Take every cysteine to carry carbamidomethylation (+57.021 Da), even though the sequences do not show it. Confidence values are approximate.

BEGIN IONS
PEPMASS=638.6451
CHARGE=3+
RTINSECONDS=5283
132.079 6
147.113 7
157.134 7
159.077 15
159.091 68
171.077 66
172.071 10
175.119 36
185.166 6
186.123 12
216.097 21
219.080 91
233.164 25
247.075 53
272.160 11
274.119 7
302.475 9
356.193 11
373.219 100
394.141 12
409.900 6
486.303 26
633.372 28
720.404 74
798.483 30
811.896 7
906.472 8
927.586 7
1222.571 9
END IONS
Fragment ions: y1+ +R (175.119) | y3+ +PT (373.219) | y4+ +I (486.303) | y5+ +F (633.372) | y6+ +S (720.404) | y7+ +W (906.472) | y10+ +DNS (1222.571) | b2+ +DM (247.075) | b3+ +F (394.141) | y3-NH3+ (356.193) | a2+ (219.080) | int. GK (186.123) | int. SW (274.119) | imm(W) (159.091)
Suggested sequence: DMFIGKDNSWSFIPTR
Conf.: almost certain
PTMs: none
Molecular formula: C87H128N22O25S
Monoisotopic mass: 1912.9142 Da
Precursor mass error: -0.4 ppm
Explained intensity: 69%
Bonds covered: 9 of 15
Stretches of unproven order: D1-M2, I4-K6, D7-S9, P14-T15

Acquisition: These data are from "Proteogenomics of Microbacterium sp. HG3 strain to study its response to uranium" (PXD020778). Taxon: Microbacterium sp. Experimental condition: strain: HG3. Digestion: trypsin. The mass spectrometer was Q Exactive HF.